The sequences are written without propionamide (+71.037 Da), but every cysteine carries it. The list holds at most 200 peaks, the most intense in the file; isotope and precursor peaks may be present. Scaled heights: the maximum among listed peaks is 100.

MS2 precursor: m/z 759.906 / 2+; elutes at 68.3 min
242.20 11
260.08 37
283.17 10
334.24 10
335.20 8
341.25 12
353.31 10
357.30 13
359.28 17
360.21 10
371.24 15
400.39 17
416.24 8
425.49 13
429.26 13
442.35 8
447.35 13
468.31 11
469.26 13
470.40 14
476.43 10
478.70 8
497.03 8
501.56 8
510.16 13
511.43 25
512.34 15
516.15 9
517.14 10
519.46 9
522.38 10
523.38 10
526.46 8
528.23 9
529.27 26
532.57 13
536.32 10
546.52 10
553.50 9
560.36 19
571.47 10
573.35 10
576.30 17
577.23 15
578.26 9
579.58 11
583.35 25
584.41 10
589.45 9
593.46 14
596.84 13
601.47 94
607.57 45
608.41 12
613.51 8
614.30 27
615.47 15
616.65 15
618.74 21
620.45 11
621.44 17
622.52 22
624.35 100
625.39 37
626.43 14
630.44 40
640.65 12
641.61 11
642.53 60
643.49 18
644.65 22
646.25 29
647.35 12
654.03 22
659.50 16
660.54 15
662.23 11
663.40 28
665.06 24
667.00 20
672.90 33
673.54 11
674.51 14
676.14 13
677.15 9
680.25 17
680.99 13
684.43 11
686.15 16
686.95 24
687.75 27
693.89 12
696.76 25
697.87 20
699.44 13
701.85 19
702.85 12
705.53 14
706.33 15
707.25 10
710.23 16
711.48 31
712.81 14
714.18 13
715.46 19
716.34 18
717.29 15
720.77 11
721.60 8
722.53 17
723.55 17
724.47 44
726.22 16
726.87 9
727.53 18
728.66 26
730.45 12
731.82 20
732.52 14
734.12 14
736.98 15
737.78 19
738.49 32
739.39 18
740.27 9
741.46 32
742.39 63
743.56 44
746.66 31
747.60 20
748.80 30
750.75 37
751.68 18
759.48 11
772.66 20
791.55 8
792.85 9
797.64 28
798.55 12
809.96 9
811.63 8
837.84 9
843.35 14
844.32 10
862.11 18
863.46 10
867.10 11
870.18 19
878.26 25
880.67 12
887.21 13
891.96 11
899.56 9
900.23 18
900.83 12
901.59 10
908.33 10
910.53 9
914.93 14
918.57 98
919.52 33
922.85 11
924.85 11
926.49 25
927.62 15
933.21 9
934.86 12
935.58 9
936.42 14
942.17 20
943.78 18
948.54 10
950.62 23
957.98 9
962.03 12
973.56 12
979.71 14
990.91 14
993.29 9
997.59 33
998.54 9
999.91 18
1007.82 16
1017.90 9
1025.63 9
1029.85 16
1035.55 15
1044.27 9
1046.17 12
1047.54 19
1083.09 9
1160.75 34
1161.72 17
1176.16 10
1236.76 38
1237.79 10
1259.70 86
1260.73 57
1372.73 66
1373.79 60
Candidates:
#1 LKETEPVEAYVIQ: almost certain, 99%
Elemental formula: C69H111N15O23 | Theoretical neutral mass: 1517.7977 Da | Cleavages seen: 9 of 12 | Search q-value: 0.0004 | Order not fixed by the main ion series: L1-E3, P6-V7
Matched peaks: 242.20 (b2 or y2-H2O); 260.08 (y2); 353.31 (b3-H2O); 359.28 (y3); 371.24 (b3); 522.38 (y4); 583.35 (b5-H2O); 593.46 (y5); 601.47 (b5); 630.44 (b11²⁺); 722.53 (y6); 750.75 (p-H2O²⁺); 797.64 (b7); 798.55 (b7+i); 918.57 (y8); 919.52 (y8+i); 926.49 (b8); 927.62 (b8+i); 997.59 (b9); 998.54 (b9+i); 1047.54 (y9); 1160.75 (b10); 1161.72 (b10+i); 1259.70 (b11); 1260.73 (b11+i); 1372.73 (b12); 1373.79 (b12+i)

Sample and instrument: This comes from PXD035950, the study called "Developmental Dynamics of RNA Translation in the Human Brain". Taxonomy: Homo sapiens. Experimental condition: material: neurons. Digestion enzyme: trypsin. Spectra from LTQ Orbitrap Velos, fragmentation method CID. MS2 resolution: low (0.5 m/z tolerance).